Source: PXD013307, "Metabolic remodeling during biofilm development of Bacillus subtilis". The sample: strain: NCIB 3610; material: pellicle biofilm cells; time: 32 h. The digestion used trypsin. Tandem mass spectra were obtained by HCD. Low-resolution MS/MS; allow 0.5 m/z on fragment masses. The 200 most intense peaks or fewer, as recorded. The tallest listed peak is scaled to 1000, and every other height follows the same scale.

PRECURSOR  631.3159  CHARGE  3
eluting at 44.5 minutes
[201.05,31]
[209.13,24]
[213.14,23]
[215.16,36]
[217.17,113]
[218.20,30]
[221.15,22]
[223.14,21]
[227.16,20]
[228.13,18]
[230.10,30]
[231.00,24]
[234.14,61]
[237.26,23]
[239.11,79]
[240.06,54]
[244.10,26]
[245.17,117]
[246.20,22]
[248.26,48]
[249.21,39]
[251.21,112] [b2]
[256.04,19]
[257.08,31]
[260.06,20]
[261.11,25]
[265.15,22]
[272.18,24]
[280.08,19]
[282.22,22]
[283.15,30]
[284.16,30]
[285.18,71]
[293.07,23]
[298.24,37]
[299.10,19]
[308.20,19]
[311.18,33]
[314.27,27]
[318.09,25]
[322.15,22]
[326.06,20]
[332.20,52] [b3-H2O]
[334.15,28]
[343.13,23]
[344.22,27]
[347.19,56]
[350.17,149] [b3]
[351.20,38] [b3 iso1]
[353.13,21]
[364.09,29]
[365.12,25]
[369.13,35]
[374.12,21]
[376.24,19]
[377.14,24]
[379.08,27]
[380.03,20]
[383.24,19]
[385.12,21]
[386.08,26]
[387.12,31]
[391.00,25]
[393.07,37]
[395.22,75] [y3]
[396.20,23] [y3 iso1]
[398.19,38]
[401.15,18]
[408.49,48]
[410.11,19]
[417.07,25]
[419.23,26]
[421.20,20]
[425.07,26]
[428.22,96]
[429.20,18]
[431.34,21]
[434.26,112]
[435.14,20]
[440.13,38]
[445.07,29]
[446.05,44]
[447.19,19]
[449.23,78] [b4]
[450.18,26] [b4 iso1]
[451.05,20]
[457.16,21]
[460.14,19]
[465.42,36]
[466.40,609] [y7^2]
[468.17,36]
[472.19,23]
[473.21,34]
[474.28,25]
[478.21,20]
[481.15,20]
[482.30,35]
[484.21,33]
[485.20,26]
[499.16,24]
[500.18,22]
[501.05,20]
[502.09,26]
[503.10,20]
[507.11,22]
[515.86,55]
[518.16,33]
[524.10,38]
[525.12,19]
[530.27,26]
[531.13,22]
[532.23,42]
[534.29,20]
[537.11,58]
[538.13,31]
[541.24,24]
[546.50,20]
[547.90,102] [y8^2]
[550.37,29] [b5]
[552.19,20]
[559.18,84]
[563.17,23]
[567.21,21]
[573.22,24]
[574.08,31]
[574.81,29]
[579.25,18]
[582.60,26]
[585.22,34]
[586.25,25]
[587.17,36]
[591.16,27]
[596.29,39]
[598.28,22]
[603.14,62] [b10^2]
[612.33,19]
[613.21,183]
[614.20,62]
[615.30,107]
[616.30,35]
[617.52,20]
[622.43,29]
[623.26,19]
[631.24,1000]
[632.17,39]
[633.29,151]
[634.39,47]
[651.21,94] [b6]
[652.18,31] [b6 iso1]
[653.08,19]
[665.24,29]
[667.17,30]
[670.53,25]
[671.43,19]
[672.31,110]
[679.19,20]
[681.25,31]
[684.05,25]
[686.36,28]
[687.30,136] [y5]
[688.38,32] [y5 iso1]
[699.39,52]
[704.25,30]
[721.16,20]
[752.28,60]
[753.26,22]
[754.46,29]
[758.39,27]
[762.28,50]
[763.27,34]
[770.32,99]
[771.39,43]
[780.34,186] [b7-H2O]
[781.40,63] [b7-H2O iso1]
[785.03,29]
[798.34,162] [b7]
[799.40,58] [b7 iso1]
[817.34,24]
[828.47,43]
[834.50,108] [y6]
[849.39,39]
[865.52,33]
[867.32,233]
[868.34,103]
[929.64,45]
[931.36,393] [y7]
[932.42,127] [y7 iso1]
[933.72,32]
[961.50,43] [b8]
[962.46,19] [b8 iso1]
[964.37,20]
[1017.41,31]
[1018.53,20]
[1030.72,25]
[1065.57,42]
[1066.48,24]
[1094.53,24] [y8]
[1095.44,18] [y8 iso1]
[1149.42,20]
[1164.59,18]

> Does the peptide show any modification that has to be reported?
Yes. Modification list: oxidation on M10.

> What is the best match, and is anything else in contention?
LHVVTTFYPM(ox)YEFTK
How sure: confident, 99%

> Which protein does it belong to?
High-affinity zinc uptake system protein ZnuA (znuA, O34966), residues 37 to 51.